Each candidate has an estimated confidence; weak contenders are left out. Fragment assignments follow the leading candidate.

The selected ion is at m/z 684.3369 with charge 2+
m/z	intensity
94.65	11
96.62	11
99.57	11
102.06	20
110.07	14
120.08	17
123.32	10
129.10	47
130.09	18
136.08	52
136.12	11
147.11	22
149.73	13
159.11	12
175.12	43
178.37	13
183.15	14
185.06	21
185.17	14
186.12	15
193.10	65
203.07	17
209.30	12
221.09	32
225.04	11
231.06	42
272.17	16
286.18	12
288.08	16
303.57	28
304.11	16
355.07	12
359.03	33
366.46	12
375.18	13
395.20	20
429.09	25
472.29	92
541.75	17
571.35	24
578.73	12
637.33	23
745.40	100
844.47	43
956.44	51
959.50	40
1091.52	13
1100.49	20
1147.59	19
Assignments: 175.12 -> y1 +R | 472.29 -> y4 +PIS | 571.35 -> y5 +V | 745.40 -> y6 +C(pam) | 844.47 -> y7 +V | 959.50 -> y8 +D | 221.09 -> b2 +GY | 193.10 -> a2 | 304.11 -> int(STD) | 136.08 -> Imm-Y
Call: GYSTDVC(pam)VPISR
Chance of being right: 0.99
Next best: nothing close
Error: +3.0 ppm | Intensity explained: 41% | Bonds covered: 7 of 11 | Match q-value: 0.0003 | Observed mass: 1366.659 Da

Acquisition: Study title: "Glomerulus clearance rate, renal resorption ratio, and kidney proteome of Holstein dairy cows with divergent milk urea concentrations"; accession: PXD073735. Sample source (organism): Bos taurus. Sample conditions: strain: German Holstein; material: kidney cortex and medulla; medium: total mixed ration, 15% crude protein. Protein digestion was performed with trypsin. For these measurements the instrument was Q Exactive HF.